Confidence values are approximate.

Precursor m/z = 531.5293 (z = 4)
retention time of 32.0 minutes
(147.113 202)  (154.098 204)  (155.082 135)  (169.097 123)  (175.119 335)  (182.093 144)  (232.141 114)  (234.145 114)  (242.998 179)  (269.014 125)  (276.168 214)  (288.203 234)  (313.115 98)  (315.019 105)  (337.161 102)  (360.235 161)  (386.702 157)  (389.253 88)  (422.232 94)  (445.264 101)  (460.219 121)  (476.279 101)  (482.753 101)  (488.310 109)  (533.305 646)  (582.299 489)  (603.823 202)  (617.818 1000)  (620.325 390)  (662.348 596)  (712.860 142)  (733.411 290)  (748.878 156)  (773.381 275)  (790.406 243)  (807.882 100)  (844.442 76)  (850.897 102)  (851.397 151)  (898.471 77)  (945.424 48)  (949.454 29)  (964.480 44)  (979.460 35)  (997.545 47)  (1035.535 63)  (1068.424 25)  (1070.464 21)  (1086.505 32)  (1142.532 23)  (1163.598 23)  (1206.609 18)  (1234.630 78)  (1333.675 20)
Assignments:
y1 +R: 175.12
y2 +T: 276.17
y3 +I: 389.25
y4 +S: 476.28
y5 +G: 533.31
y6 +E: 662.35
y7 +Q: 790.41
b3 +AQH: 337.16
b10: 1035.54
b12 +AG: 1163.60
b12^2: 582.30
b13 +A: 1234.63
b13^2: 617.82
y7-NH3: 773.38
y7-H2O^2: 386.70
b2-H2O: 182.09
Putative peptide: AQHEGVVRGTAGAVQEGSITR
How sure: almost certain, 99%
Modified residues: none | Chemical formula: C87H147N31O31 | Precursor error: +0.1 ppm | Cleavages seen: 11 of 20 | From protein: Nuclear receptor corepressor 1 (Ncor1, Q60974) | Taxon: Mus musculus | Measured neutral mass: 2122.088 Da | Order not shown by the fragments: A1-H3, E4-T10, A11-G12

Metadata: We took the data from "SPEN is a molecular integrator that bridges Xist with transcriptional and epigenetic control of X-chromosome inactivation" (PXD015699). The sample was prepared from Mus musculus. Digested with trypsin. Mass spectrometer Q Exactive HF-X, fragmentation HCD.